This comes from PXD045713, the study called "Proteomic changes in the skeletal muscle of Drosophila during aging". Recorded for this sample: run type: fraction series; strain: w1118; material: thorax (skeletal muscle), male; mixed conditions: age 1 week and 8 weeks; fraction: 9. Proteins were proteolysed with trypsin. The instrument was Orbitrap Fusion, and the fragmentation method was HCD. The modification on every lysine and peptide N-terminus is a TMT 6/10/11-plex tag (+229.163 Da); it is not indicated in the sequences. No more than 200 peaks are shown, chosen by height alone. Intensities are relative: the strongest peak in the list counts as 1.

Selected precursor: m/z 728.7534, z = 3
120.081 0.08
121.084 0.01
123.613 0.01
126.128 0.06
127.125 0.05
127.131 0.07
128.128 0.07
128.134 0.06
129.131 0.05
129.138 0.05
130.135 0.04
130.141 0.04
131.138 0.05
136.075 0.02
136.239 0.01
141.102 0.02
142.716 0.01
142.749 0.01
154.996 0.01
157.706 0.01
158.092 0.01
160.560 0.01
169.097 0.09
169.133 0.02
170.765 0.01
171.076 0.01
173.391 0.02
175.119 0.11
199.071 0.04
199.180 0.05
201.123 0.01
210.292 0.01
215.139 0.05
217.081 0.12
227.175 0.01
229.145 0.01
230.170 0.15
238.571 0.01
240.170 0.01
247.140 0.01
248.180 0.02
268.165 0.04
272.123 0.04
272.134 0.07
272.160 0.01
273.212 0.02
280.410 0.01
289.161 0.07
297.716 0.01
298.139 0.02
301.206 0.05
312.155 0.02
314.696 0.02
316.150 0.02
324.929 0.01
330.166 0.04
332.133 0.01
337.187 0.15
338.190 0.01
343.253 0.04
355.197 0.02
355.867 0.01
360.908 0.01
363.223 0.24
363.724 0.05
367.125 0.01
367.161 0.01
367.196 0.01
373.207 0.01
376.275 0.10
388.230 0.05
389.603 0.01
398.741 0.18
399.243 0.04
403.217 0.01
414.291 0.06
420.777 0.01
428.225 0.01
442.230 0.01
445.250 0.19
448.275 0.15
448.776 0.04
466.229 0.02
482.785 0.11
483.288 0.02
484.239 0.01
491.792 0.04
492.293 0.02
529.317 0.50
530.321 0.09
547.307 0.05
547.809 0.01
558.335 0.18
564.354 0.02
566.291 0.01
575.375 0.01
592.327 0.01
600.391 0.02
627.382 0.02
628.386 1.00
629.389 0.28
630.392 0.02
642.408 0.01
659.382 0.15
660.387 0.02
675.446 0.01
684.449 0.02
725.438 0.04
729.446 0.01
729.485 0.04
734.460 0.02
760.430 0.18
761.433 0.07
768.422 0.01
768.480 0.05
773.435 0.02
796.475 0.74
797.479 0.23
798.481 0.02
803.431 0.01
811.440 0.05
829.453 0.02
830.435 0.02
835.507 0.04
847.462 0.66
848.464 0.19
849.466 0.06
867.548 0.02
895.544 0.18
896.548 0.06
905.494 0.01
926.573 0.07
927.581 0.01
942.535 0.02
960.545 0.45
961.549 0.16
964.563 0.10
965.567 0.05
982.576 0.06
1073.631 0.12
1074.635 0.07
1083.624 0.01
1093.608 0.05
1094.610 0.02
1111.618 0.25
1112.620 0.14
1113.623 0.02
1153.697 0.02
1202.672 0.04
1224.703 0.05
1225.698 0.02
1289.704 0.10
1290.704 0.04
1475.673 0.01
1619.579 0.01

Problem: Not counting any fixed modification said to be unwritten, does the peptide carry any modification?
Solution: None.

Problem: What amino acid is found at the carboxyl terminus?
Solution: R = arginine.

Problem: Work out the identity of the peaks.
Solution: 175.119 = y1; 289.161 = y2; 388.230 = y3; 445.250 = y4; 558.335 = y5; 659.382 = y6; 760.430 = y7; 847.462 = y8; 960.545 = y9; 1073.631 = y10; 1202.672 = y11; 1289.704 = y12; 301.206 = b1; 414.291 = b2; 529.317 = b3; 628.386 = b4; 725.438 = b5; 796.475 = b6; 895.544 = b7; 982.576 = b8; 1111.618 = b9; 1224.703 = b10; 158.092 = y1-NH3; 272.134 = y2-NH3; 428.225 = y4-NH3; 829.453 = y8-H2O; 830.435 = y8-NH3; 964.563 = b8-H2O; 1093.608 = b9-H2O; 273.212 = a1; 600.391 = a4; 768.480 = a6; 867.548 = a7; 1083.624 = a9; 141.102 = int. PA-CO; 169.097 = int. PA; 199.071 = int. SE-H2O; 199.180 = int. II-CO; 201.123 = int. IS; 215.139 = int. TI; 217.081 = int. SE; 227.175 = int. II; 268.165 = int. VPA; 272.160 = int. TIG; 298.139 = int. VSE-H2O; 312.155 = int. DVP; 316.150 = int. VSE; 330.166 = int. SEI; 355.197 = int. PAVS; 373.207 = int. TTIG; 403.217 = int. ISTT; 484.239 = int. PAVSE; 230.170 = intact tag; 126.128 = reporter ion; 127.125 = reporter ion; 127.131 = reporter ion; 128.128 = reporter ion; 128.134 = reporter ion; 129.131 = reporter ion; 129.138 = reporter ion; 130.135 = reporter ion; 130.141 = reporter ion; 131.138 = reporter ion; 530.321 = b3 iso1; 629.389 = b4 iso1; 630.392 = b4 iso2; 660.387 = y6 iso1; 761.433 = y7 iso1; 797.479 = b6 iso1; 798.481 = b6 iso2; 848.464 = y8 iso1; 849.466 = y8 iso2; 896.548 = b7 iso1; 961.549 = y9 iso1; 965.567 = b8-H2O iso1; 1074.635 = y10 iso1; 1094.610 = b9-H2O iso1; 1112.620 = b9 iso1; 1113.623 = b9 iso2; 1225.698 = b10 iso1; 1290.704 = y12 iso1

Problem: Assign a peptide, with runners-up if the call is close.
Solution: ALDVPAVSEIISTTIGVNR - 0.99